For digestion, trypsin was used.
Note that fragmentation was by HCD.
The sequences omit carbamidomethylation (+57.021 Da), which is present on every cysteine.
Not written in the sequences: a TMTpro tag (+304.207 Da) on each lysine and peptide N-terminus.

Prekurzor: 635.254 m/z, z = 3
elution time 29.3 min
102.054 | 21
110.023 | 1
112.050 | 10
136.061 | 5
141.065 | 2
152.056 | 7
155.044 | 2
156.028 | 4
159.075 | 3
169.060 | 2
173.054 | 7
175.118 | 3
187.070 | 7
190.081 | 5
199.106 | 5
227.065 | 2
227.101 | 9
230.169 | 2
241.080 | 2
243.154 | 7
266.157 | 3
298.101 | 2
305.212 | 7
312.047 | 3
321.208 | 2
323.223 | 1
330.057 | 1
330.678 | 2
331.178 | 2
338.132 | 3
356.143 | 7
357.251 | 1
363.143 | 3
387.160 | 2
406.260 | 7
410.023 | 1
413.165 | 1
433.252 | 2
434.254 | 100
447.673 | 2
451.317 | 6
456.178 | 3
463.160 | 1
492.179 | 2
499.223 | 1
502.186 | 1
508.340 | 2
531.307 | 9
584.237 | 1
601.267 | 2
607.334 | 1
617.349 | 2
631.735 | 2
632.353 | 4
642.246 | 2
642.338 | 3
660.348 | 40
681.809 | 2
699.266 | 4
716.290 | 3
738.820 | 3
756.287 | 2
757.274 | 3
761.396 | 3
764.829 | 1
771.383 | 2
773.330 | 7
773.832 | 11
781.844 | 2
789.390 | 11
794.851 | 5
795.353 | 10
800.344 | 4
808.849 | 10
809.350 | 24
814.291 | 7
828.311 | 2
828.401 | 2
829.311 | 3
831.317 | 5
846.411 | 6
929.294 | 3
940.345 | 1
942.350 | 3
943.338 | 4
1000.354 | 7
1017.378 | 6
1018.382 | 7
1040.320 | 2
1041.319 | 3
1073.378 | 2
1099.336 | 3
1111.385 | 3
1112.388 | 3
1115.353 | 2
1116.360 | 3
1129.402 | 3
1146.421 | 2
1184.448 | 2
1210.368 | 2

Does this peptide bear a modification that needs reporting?
Yes, list phosphorylation on S11.

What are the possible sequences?
EPEEGEDDRDS(ph)ANG
Probability correct: 99%
Alternatives: none close

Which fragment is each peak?
102.054 (E immonium), 159.075 (int(EG-CO)), 169.060 (int(EG-H2O)), 173.054 (y2-NH3), 187.070 (int(EG)), 190.081 (y2), 199.106 (int(PE-CO)), 227.101 (int(PE)), 305.212 (intact tag), 338.132 (int(PEE-H2O)), 356.143 (int(PEE)), 387.160 (int(DDR)), 406.260 (a1), 413.165 (int(PEEG)), 434.254 (b1), 502.186 (int(DDRD)), 531.307 (b2), 601.267 (y6-H3PO4), 632.353 (a3), 642.338 (b3-H2O), 660.348 (b3), 716.290 (y7-H3PO4), 738.820 (b10++), 761.396 (a4), 771.383 (b4-H2O), 773.330 (b11-H3PO4++), 773.832 (b11-H3PO4++ 13C), 789.390 (b4), 808.849 (b12-H3PO4++), 828.401 (b5-H2O), 831.317 (y8-H3PO4), 846.411 (b5), 929.294 (y8), 1017.378 (y10-H3PO4), 1018.382 (y10-H3PO4 13C), 1040.320 (y9-H2O), 1041.319 (y9-NH3), 1115.353 (y10), 1146.421 (y11-H3PO4)

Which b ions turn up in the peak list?
b1, b2, b3, b4, b5 and b10.